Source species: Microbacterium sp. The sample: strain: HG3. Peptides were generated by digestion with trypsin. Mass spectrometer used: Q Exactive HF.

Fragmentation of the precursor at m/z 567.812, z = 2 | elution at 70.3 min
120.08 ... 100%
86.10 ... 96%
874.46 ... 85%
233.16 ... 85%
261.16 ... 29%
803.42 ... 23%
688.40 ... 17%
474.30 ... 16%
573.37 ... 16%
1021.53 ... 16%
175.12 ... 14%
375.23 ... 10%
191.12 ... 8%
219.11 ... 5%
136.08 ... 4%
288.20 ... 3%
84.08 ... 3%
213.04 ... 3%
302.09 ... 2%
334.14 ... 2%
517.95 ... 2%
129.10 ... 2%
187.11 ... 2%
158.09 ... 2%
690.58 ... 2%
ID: LFADDVVSLR [0.99]
Molecular formula: C51H83N13O16
Theoretical neutral mass: 1133.6081 Da
Explained intensity: 97%
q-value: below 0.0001
Measured neutral mass: 1133.609 Da
Order not shown by the fragments: none
Peak annotations: 120.08 is F immonium; 86.10 is L/I immonium; 874.46 is y(8); 233.16 is a(2); 261.16 is b(2); 803.42 is y(7); 688.40 is y(6); 474.30 is y(4); 573.37 is y(5); 1021.53 is y(9); 175.12 is y(1); 375.23 is y(3); 191.12 is FA-CO internal; 219.11 is FA internal; 288.20 is y(2); 334.14 is FAD internal; 187.11 is VS internal; 158.09 is y(1)-NH3